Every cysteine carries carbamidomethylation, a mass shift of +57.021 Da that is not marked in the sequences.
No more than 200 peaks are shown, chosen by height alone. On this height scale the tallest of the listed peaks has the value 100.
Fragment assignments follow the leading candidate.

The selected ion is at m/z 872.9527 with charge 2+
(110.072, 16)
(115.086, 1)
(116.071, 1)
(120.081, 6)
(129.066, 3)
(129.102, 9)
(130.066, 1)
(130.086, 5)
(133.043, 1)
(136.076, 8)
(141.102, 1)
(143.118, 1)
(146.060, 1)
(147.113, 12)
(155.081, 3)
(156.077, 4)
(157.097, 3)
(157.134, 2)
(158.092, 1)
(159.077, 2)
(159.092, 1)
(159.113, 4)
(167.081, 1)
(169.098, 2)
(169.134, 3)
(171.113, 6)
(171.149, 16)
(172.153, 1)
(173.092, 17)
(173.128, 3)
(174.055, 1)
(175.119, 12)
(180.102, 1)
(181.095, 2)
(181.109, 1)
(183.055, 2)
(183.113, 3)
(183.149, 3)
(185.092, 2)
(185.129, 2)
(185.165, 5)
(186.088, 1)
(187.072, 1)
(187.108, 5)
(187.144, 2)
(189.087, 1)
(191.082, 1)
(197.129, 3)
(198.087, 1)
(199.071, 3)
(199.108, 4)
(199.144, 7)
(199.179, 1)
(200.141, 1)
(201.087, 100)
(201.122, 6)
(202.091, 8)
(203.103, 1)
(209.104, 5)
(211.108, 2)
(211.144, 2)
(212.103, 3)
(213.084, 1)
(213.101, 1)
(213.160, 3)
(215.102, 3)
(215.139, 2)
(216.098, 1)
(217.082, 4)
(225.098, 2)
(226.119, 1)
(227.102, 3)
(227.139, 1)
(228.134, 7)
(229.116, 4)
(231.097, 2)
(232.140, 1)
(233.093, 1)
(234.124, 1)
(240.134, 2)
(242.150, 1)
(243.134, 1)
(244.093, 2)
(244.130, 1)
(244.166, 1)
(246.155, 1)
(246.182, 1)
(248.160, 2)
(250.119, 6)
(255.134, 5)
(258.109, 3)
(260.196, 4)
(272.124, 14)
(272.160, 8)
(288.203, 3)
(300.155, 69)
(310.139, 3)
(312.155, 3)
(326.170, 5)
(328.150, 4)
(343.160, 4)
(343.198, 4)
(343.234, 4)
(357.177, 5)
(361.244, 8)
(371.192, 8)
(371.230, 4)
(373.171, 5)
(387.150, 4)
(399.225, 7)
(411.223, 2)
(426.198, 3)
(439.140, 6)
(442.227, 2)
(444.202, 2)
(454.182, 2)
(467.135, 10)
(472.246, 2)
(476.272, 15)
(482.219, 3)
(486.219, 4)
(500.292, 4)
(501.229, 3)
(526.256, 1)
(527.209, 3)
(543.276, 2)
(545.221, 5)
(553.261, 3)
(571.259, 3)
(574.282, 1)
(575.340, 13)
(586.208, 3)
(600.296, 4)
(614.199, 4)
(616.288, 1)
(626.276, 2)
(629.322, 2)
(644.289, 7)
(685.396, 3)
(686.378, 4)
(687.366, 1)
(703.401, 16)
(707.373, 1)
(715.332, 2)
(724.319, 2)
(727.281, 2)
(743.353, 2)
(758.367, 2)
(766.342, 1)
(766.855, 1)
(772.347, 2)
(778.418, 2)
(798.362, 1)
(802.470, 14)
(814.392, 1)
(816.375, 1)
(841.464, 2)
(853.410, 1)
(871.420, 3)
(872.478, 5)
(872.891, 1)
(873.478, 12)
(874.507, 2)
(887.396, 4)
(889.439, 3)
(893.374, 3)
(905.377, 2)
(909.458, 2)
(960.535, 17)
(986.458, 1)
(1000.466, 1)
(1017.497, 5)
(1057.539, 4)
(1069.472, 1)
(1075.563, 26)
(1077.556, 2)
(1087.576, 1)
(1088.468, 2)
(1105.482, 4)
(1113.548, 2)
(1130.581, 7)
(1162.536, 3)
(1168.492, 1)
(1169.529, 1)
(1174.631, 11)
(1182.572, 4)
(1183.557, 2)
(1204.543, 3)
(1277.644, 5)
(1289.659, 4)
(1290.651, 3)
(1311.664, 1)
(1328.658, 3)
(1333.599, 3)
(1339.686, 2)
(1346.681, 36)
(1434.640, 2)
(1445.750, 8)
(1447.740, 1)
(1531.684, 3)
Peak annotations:
| m/z | ion |
|---|---|
| 147.113 | y1 +K |
| 260.196 | y2 +L |
| 361.244 | y3 +T |
| 476.272 | y4 +D |
| 575.340 | y5 +V |
| 703.401 | y6 +Q |
| 802.470 | y7 +V |
| 960.535 | y9 +SA |
| 1075.563 | y10 +D |
| 1174.631 | y11 +V |
| 1289.659 | y12 +D |
| 1346.681 | y13 +G |
| 1445.750 | y14 +V |
| 201.087 | b2 +AE |
| 300.155 | b3 +V |
| 399.225 | b4 +V |
| 129.102 | y1-H2O |
| 130.086 | y1-NH3 |
| 343.234 | y3-H2O |
| 686.378 | y6-NH3 |
| 1328.658 | y13-H2O |
| 553.261 | b6-H2O |
| 173.092 | a2 |
| 272.160 | a3 |
| 371.230 | a4 |
| 143.118 | internal AV-CO |
| 157.097 | internal VG |
| 159.077 | internal SA |
| 171.113 | internal AV |
| 171.149 | internal VV-CO |
| 187.108 | internal DV-CO |
| 187.144 | internal TL-CO |
| 189.087 | internal DT-CO |
| 197.129 | internal TL-H2O |
| 199.071 | internal DT-H2O |
| 199.144 | internal VV |
| 200.141 | internal VQ-CO |
| 201.122 | internal EV-CO |
| 211.108 | internal EV-H2O |
| 215.102 | internal DV |
| 215.139 | internal TL |
| 217.082 | internal DT |
| 228.134 | internal VQ |
| 229.116 | internal EV |
| 272.124 | internal VGD |
| 343.160 | internal QVD |
| 371.192 | internal VVGD |
| 373.171 | internal VDSA |
| 387.150 | internal GDVD |
| 442.227 | internal VQVD |
| 172.153 | internal VV-CO M+1 |
| 202.091 | b2 M+1 |
Proposed sequence: AEVVGDVDSAVQVDTLK - 0.99
Calculated monoisotopic mass: 1743.8891 Da | Explained intensity: 57% | Observed mass: 1743.891 Da

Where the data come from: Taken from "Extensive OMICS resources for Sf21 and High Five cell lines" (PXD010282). The study covers Spodoptera frugiperda and Trichoplusia ni. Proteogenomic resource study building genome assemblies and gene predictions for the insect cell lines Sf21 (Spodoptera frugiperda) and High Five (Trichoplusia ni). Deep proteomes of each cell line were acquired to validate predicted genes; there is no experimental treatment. Protease used: trypsin. Multiply charged fragments may be listed at their singly charged m/z, since the data were charge-deconvoluted.